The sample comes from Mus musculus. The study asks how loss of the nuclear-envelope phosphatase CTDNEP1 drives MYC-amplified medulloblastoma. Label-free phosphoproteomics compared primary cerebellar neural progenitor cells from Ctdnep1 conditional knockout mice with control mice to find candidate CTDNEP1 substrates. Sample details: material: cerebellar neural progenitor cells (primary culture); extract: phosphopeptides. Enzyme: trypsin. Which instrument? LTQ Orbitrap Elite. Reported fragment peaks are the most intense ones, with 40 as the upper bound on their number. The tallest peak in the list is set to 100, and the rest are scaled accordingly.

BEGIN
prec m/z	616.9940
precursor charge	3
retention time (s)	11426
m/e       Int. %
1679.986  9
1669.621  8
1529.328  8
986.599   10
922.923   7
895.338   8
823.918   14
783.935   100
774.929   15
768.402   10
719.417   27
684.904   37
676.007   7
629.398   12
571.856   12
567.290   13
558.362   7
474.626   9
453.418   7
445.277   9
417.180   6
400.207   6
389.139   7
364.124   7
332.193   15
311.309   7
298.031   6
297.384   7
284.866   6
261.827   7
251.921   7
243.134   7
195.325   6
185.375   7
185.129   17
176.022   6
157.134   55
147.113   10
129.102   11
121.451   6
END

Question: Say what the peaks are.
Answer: y1-18 at 129.102, y1 at 147.113, a2 at 157.134, b2 at 185.129, internal LE at 243.134, y4 at 332.193, y5 at 445.277, y6 at 558.362, y11(2+) at 571.856, y7 at 629.398, y13(2+) at 684.904, y14-98(2+) at 719.417, y14(2+) at 768.402, y15-98(2+) at 783.935, y15-18(2+) at 823.918, y10 at 986.599

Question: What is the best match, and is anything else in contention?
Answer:
* ALES[+79.9663]PERPFLAILGGAK, very high, 99%